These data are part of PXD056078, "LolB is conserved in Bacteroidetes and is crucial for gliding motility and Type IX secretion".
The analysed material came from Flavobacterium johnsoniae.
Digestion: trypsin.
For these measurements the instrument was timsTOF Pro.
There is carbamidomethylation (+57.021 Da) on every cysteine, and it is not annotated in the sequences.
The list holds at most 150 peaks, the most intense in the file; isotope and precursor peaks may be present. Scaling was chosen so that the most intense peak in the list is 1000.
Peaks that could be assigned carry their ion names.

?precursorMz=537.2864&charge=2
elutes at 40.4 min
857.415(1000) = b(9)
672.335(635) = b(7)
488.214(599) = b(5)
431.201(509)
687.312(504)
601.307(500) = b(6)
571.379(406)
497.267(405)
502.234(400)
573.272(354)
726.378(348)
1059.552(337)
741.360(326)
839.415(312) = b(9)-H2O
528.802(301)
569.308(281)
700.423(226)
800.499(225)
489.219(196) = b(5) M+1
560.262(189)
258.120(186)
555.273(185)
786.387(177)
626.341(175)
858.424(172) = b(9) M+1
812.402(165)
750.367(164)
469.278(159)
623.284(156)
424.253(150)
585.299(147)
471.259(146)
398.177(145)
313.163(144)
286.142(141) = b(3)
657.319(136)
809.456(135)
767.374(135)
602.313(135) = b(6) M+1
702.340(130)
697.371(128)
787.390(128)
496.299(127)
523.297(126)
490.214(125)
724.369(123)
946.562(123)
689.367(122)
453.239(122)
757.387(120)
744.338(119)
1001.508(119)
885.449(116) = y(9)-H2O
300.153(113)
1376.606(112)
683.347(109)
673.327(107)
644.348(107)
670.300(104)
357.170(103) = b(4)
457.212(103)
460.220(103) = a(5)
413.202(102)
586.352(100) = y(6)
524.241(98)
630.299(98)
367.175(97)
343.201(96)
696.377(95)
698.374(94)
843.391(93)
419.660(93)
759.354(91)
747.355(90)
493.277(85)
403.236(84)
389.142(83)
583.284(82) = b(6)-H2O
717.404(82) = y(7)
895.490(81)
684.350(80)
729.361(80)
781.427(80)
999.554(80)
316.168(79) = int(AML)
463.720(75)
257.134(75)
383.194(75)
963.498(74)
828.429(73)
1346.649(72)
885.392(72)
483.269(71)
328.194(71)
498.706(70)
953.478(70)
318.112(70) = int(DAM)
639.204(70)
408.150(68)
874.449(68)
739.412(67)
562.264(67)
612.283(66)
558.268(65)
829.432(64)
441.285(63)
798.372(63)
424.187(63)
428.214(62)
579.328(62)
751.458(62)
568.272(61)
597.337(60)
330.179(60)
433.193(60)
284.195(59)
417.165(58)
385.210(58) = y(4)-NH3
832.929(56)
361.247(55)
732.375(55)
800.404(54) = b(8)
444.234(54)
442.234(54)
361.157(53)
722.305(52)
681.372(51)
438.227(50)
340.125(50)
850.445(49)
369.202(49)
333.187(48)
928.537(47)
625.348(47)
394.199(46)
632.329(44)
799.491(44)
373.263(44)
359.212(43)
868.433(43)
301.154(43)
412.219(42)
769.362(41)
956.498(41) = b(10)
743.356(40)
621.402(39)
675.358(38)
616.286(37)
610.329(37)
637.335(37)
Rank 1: VADAMLAQGVV
Probability: 0.99
Competing matches: none close
Explained intensity: 24%
Bonds covered: 8 of 10
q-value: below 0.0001
Measured neutral mass: 1072.558 Da
Order taken from the database: V1-D3
Further peaks fit a co-eluting peptide: QFVEPLITK, charge 2, m/z 537.81; its peaks: 571.38 -> y(5) | 700.42 -> y(6) | 799.49 -> y(7) | 946.56 -> y(8)